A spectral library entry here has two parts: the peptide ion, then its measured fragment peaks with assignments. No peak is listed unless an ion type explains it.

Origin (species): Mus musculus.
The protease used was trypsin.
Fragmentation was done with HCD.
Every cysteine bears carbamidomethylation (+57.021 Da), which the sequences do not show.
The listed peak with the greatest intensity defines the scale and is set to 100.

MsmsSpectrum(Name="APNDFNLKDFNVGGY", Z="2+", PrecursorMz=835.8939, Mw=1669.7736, ms2=[(120.081, 70, "Imm-F"), (136.076, 65, "Imm-Y"), (141.102, 49, "a2"), (169.097, 35, "b2"), (182.081, 100, "y1"), (186.124, 20, "internal NV-CO"), (212.103, 34, "internal PN"), (214.118, 18, "internal NV"), (230.077, 22, "internal ND"), (239.102, 42, "y2"), (262.119, 24, "internal FN"), (296.124, 18, "y3"), (327.129, 51, "internal PND"), (377.145, 24, "internal NDF"), (398.167, 37, "b4"), (474.199, 18, "internal PNDF"), (517.241, 10, "a5"), (545.233, 19, "b5"), (588.239, 15, "internal PNDFN"), (772.359, 34, "b7"), (899.428, 21, "y8")])
Match confidence: 99%